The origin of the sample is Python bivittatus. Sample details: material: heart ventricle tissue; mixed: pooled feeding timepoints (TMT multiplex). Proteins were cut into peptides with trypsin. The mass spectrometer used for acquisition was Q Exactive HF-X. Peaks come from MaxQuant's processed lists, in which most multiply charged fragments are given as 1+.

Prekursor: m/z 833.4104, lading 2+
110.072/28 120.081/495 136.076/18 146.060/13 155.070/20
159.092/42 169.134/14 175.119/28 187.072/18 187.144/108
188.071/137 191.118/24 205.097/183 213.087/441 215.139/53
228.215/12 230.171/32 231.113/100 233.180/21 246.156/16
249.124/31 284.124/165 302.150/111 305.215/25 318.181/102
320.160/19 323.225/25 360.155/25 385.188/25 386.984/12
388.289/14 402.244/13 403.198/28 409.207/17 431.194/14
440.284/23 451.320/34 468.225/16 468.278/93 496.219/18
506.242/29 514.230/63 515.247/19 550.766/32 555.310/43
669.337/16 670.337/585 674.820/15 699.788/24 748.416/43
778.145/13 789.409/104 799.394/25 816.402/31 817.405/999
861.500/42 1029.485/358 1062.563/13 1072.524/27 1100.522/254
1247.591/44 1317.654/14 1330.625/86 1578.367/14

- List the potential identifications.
  [TMTpro]-YSDFPDAFTLW (confident)

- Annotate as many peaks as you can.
  y1 (205.10); y2 (318.18); b1 (468.28); b2 (555.31); b3 (670.34); b4 (817.41); b6 (1029.49); b7 (1100.52); b8 (1247.59); b4-H2O (799.39); b9-H2O (1330.63); a1 (440.28); a4 (789.41); a7 (1072.52); internal DA (187.07); internal TL-CO (187.14); internal PD (213.09); internal TL (215.14); internal FT-H2O (231.11); internal FT (249.12); internal PDA (284.12); internal AFT-H2O (302.15); internal AFT (320.16); internal DFP (360.16); internal FPDA (431.19); imm(F) (120.08); imm(Y) (136.08); imm(W) (159.09); tag ion (305.22)

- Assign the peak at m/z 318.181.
  The ion observed at m/z 318.181 is y2. It represents the last 2 residues (LW), charge 1+.